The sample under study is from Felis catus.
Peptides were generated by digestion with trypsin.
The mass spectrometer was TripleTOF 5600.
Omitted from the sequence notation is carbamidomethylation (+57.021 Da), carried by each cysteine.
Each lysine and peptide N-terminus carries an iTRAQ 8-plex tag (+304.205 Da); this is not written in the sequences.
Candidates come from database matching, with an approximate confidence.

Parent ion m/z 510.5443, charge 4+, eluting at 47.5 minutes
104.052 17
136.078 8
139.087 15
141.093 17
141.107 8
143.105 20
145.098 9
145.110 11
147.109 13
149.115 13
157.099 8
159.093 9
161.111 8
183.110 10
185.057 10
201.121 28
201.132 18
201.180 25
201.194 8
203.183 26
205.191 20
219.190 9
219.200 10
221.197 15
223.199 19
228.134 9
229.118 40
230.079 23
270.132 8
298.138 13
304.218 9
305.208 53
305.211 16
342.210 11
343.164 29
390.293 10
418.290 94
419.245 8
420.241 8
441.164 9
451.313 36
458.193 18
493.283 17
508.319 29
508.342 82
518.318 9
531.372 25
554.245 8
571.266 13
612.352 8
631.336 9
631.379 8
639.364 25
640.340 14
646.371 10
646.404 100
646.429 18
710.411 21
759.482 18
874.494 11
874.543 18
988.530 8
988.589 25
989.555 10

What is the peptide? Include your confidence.
ILDIDNIDLAMGK (secure, 99%)

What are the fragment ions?
646.404	b3
418.290	b1
508.342	y2
305.208	cleaved tag
451.313	y1
639.364	y3
531.372	b2
710.411	y4
759.482	b4
104.052	immonium M
874.494	b5
390.293	a1

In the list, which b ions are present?
b1, b2, b3, b4 and b5.

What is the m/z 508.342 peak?
You are looking at y2 at m/z 508.342, which corresponds to the last 2 residues (GK), charge 1+.

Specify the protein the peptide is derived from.
Mitochondrial import inner membrane translocase subunit TIM44 (TIMM44, A0ABI8AM27), residues 406 to 418.